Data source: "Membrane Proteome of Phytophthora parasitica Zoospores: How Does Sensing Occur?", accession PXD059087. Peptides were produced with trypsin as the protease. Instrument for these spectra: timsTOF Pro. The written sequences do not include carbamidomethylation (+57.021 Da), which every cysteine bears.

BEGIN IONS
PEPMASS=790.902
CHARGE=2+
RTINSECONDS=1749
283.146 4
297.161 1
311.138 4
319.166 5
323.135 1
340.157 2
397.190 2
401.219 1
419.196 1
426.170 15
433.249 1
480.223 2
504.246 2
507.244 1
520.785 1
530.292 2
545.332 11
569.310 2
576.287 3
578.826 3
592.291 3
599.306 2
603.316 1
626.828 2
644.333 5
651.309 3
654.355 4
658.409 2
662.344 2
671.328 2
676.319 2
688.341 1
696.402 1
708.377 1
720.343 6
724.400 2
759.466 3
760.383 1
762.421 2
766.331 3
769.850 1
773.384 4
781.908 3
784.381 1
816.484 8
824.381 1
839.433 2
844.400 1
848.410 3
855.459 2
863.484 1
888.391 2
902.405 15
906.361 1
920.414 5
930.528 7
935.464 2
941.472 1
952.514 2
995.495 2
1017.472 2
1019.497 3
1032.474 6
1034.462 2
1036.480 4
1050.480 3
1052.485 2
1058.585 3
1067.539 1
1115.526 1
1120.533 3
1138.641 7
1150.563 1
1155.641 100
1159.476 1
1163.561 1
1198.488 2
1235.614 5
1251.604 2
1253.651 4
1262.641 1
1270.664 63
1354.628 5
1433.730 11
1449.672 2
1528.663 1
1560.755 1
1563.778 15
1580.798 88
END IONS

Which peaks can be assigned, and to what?
  319.17 y3 +DGK
  545.33 y5 +LI
  658.41 y6 +I
  759.47 y7 +T
  816.48 y8 +G
  930.53 y9 +N
  1058.59 y10 +Q
  1155.64 y11 +P
  1270.66 y12 +D
  1433.73 y13 +Y
  311.14 b2 +FY
  426.17 b3 +D
  1036.48 b9
  1262.64 b11 +LI
  520.79 y10-H2O^2
  569.31 y11-H2O^2
  1253.65 y12-NH3
  626.83 y12-H2O^2
  906.36 b8-NH3
  283.15 a2
  781.91 precursor-H2O^2
  1580.80 precursor

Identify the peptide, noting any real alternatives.
FYDPQNGTILIDGK - 99%